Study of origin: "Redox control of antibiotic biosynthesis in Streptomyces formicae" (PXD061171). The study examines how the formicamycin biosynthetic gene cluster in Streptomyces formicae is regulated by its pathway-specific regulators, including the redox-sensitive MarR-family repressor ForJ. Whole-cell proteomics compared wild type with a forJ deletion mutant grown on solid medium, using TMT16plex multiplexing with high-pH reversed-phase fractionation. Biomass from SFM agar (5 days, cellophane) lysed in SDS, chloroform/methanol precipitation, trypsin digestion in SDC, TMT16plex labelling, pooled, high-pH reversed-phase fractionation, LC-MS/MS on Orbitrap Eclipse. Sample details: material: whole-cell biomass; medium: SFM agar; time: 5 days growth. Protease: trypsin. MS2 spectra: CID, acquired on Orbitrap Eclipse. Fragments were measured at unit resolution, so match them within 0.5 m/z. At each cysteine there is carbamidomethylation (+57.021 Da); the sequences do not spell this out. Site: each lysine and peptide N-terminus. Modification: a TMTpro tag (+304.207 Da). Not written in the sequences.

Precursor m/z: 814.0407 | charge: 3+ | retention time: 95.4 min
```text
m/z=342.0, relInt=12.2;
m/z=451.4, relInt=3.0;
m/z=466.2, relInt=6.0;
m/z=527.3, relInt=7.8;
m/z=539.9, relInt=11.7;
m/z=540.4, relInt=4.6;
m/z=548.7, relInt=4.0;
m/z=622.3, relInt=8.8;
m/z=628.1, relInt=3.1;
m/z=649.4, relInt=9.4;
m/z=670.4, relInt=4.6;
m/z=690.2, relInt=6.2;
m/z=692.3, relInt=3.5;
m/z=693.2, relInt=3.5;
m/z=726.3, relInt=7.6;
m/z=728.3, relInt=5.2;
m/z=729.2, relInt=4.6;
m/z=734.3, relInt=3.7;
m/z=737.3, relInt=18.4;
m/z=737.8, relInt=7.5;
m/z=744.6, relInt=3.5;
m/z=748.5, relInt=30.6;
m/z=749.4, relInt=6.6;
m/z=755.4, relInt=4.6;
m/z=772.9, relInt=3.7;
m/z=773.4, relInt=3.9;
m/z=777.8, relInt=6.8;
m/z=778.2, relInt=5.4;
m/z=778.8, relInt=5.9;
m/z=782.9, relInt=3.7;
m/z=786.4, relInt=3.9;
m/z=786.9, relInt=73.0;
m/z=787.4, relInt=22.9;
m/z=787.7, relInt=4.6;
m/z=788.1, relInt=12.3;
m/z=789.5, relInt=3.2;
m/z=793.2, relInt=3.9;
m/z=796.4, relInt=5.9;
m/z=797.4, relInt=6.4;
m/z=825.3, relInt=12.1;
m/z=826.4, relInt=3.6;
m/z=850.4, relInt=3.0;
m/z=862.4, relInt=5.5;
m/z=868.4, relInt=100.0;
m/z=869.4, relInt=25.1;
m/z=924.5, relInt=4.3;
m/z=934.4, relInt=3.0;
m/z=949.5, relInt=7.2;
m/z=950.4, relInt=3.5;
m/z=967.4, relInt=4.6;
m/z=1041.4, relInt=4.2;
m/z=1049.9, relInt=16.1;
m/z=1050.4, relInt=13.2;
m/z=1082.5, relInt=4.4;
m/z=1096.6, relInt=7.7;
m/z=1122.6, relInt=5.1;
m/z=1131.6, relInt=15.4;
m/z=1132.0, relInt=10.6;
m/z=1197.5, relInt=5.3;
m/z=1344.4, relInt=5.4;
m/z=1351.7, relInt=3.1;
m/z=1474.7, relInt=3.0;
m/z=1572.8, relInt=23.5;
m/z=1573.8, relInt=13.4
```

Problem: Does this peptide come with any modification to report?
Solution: Modifications to report: none.

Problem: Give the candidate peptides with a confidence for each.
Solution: CALVGGSFFDDVPTGGDVYC
How sure: 99%

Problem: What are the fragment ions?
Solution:
868.4	y8
786.9	b12^2+
748.5	b4
869.4	y8 13C
1572.8	b12
737.3	b11^2+
1049.9	b18^2+
1131.6	b19^2+
1573.8	b12 13C
342.0	y2
649.4	b3
622.3	b9^2+
1096.6	b8
949.5	b7
749.4	b4 13C
862.4	b6
1344.4	y12
1197.5	y11
1122.6	b19-H2O^2+
967.4	y9
670.4	y6
1082.5	y10
950.4	b7 13C
850.4	y8-H2O

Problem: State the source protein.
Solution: O-methyltransferase (KY5_6675, A0A291QJR9), residues 220 to 239.

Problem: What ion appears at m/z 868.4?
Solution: The signal at m/z 868.4 is annotated y8: the last 8 residues (PTGGDVYC), charge 1+.

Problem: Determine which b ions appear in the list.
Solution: b3, b4, b6, b7, b8, b9, b11, b12, b18 and b19.